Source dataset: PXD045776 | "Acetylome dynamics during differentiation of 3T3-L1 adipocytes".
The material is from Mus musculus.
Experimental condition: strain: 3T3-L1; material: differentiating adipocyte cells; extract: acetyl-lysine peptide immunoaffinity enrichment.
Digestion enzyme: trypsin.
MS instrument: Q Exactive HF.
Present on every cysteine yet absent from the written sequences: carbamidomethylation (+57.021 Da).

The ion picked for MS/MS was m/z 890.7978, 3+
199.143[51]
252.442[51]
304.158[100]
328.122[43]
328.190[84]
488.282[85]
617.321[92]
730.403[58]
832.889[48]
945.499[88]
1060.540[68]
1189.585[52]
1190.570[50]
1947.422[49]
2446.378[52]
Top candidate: VVELLADIVQNSSLEDSQIEK(prop)ER, probability 0.40
Neutral mass: 2669.372 Da
Labelled peaks:
199.143[51] b2
252.442[51] n/a
304.158[100] y2
328.122[43] n/a
328.190[84] b3
488.282[85] y3
617.321[92] y4
730.403[58] y5
832.889[48] n/a
945.499[88] y7
1060.540[68] y8
1189.585[52] y9
1190.570[50] n/a
1947.422[49] n/a
2446.378[52] n/a